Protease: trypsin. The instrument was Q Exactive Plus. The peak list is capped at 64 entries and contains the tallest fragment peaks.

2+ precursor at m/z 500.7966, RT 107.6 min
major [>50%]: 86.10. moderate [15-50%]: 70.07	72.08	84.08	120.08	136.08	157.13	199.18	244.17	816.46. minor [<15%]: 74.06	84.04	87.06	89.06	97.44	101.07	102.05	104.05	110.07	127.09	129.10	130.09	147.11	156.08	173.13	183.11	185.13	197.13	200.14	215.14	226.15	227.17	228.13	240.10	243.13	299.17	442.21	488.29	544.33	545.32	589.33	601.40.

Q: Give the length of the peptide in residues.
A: Number of residues: 9.

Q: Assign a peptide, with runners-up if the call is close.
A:
- ALNLTMLPK	confident

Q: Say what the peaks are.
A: 86.10 [immonium L/I], 157.13 [a2], 244.17 [y2], 84.08 [immonium K-NH3], 70.07 [immonium P], 816.46 [y7], 129.10 [y1-H2O], 185.13 [b2], 147.11 [y1], 589.33 [y5], 130.09 [y1-NH3], 104.05 [immonium M], 226.15 [y2-H2O], 228.13 [LN internal], 87.06 [immonium N], 299.17 [b3], 215.14 [LT internal], 200.14 [LN-CO internal], 74.06 [immonium T], 488.29 [y4], 197.13 [LT-H2O internal]

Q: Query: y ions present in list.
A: y1, y2, y4, y5 and y7.

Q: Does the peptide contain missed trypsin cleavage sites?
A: No missed cleavages.

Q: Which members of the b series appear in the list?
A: b2 and b3.